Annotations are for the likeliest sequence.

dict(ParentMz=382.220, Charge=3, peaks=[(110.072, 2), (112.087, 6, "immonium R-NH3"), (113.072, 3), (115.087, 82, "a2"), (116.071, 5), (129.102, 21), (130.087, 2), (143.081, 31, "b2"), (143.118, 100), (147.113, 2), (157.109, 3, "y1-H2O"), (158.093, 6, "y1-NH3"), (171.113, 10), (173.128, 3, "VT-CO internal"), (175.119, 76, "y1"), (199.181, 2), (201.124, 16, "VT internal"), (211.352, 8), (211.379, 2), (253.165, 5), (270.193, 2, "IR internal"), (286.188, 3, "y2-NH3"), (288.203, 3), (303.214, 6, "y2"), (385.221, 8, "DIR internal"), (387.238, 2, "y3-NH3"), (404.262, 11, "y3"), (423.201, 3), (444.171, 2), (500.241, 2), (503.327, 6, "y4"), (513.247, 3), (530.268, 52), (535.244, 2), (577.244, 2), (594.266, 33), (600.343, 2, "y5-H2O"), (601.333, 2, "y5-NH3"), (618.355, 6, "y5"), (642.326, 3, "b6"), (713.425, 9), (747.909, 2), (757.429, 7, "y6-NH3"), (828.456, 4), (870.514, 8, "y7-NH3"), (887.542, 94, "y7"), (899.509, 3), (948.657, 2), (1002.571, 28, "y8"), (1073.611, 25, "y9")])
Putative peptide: AADIRDVTKR
Chance of being right: 99%
Formula: C47H85N17O16 | Calculated mass: 1143.6360 Da | Share of listed intensity explained: 61% | Backbone bonds with an ion: 8 of 9 | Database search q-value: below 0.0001 | Protein match: Phosphoenolpyruvate-protein phosphotransferase (ptsI, P08838) | Protein positions: 127-136 | Species: Bacillus subtilis | Order not shown by the fragments: I4-R5

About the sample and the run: This sample is of Bacillus subtilis subsp. subtilis str. 168 origin. Experimental condition: strain: 168. enzyme=trypsin. Instrument of acquisition: Q Exactive.